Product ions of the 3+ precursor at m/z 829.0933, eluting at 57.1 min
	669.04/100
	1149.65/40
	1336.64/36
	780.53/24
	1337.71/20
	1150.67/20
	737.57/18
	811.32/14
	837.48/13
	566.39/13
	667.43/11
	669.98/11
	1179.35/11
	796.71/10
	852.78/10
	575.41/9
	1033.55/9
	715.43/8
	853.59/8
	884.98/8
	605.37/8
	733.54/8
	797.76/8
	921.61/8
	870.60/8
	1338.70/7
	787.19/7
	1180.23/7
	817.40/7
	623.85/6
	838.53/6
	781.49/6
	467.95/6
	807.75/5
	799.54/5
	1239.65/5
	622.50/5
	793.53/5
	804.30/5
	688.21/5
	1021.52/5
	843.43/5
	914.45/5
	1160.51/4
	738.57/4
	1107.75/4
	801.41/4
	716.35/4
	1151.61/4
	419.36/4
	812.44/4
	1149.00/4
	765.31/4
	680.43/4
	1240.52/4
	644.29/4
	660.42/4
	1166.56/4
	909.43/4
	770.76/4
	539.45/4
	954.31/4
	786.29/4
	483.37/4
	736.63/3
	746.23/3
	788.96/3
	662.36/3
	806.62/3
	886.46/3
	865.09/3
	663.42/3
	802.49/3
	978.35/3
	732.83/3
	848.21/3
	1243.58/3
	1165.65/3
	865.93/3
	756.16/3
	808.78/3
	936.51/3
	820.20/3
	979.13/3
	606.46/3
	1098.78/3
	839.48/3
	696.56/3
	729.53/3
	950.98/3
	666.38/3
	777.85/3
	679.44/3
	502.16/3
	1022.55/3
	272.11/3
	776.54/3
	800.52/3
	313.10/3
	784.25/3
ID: [+304.2071]-YAQLGPSQPPDLAQAQDEPR
Reliability: very strong, 99%
Mods: a TMTpro tag on the N-terminus | Calculated monoisotopic mass: 2484.2570 Da | Precursor mass error: +0.4 ppm | Intensity explained: 47% | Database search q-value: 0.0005 | Protein's organism: Homo sapiens | Neutral mass: 2484.258 Da | Peptide ends: one end was not made by the enzyme | Residues the ladder does not order: Y1-A2, P10-L12, Q16-E18, P19-R20
What each peak is:
- 272.11: y2
- 644.29: y5
- 715.43: y6
- 843.43: y7
- 914.45: y8
- 1239.65: y11
- 1336.64: y12
- 669.04: y12++
- 776.54: y14++
- 539.45: b2
- 667.43: b3
- 780.53: b4
- 837.48: b5
- 1021.52: b7
- 1149.65: b8
- 575.41: b8++
- 716.35: y6 iso1
- 781.49: b4 iso1
- 838.53: b5 iso1
- 1022.55: b7 iso1
- 1150.67: b8 iso1
- 1240.52: y11 iso1
- 1337.71: y12 iso1

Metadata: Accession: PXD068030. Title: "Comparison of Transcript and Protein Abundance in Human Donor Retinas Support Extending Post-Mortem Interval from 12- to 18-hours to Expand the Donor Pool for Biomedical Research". Sample species: Homo sapiens. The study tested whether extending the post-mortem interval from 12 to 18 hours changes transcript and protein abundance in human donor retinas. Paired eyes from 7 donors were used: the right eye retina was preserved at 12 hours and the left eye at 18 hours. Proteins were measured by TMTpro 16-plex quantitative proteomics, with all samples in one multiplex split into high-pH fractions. Conditions of this sample: material: retina (macular punch inferior to fovea); mixed in multiplex: post-mortem interval 12 h and 18 h, 7 donors; fraction: high pH fraction 21% acetonitrile. Digested with trypsin. Run on Orbitrap Eclipse, fragmented with CID. Fragment masses are of low resolution, good to about 0.5 m/z.